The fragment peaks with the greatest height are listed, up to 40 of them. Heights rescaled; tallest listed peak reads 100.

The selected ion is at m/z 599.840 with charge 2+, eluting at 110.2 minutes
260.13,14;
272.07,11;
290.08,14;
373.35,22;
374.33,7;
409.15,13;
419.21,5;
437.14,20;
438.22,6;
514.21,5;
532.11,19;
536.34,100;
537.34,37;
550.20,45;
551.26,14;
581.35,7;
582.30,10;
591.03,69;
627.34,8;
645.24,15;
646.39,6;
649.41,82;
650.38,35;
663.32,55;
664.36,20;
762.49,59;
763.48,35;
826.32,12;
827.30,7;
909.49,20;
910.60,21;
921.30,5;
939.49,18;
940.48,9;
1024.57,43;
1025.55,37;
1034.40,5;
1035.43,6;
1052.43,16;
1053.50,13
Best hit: SSDFLIYILK [high, 99%]
Modified residues: none
Molecular formula: C58H91N11O16
Explained intensity: 89%
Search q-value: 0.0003
Observed mass: 1197.665 Da
Peak identities: 536.34 -> y(4) | 649.41 -> y(5) | 591.03 -> prec-H2O^2 | 762.49 -> y(6) | 663.32 -> b(6) | 550.20 -> b(5) | 1024.57 -> y(8) | 537.34 -> y(4) iso1 | 763.48 -> y(6) iso1 | 650.38 -> y(5) iso1 | 373.35 -> y(3) | 909.49 -> y(7) | 664.36 -> b(6) iso1 | 437.14 -> b(4) | 939.49 -> b(8) | 1052.43 -> b(9) | 645.24 -> b(6)-H2O | 551.26 -> b(5) iso1 | 290.08 -> b(3) | 260.13 -> y(2) | 409.15 -> a(4) | 1053.50 -> b(9) iso1 | 826.32 -> b(7) | 272.07 -> b(3)-H2O | 940.48 -> b(8) iso1 | 827.30 -> b(7) iso1 | 374.33 -> y(3) iso1 | 438.22 -> b(4) iso1 | 646.39 -> b(6)-H2O iso1 | 1035.43 -> b(9)-NH3 | 921.30 -> b(8)-H2O | 419.21 -> b(4)-H2O | 1034.40 -> b(9)-H2O

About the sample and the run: Sampled organism(s): Lathyrus oleraceus. Conditions of this sample: strain: k-3358 (low responsive); material: root; treatment: non-inoculated control; time: 4 weeks growth; medium: non-sterile soil. The digestion used trypsin. The mass spectrometer used was LTQ Orbitrap, with CID as the fragmentation method. Fragment tolerance: 0.5 m/z.